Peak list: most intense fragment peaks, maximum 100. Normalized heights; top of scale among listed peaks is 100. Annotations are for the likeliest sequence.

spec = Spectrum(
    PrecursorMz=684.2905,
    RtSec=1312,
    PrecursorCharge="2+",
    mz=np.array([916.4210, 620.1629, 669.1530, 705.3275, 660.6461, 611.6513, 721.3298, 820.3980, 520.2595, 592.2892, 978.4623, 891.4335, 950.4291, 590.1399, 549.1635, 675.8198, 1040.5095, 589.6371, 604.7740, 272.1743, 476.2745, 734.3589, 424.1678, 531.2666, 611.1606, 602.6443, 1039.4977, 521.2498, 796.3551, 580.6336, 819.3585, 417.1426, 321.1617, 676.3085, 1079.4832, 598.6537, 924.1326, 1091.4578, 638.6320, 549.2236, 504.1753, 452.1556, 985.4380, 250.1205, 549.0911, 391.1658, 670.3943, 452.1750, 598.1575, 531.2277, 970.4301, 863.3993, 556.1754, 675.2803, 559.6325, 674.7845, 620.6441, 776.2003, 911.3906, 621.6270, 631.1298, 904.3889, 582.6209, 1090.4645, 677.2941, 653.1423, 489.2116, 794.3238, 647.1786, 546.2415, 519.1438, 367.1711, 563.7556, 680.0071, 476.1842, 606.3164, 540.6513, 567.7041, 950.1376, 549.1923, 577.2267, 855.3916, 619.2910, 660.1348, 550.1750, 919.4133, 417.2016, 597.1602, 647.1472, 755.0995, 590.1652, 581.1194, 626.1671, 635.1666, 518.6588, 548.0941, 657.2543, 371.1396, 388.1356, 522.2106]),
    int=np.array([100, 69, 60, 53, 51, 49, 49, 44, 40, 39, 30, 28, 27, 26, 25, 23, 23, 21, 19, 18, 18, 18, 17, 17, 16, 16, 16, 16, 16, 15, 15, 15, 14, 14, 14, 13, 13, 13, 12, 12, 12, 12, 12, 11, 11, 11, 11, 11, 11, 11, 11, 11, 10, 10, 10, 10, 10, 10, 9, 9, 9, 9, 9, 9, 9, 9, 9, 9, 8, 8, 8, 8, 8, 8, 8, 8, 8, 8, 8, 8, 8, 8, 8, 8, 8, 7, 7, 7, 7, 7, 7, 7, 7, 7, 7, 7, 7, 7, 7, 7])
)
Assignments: y2 (321.16) | y6 (705.33) | y7 (819.36) | y8 (916.42) | y9 (1090.46) | b3 (452.16) | y4-H2O (489.21) | a2 (250.12) | a3 (424.17) | p-H2O^2 (675.28)
First choice: YNC(+71.04)PNPTADC(+71.04)K, confident, 99%
Elemental formula: C56H86N16O20S2
Calculated mass: 1366.5646 Da
Matched intensity: 16%
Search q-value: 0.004
Organism: Homo sapiens
Order taken from the database: Y1-N2, P6-D9, C10-K11

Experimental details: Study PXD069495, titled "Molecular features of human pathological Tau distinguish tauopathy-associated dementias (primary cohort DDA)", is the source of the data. The sample was obtained from Homo sapiens. Recorded for this sample: material: cerebral cortex; clinical group: Alzheimer disease; extract: sarkosyl-insoluble fraction. Protease for the digest: trypsin. These spectra were measured on timsTOF Pro.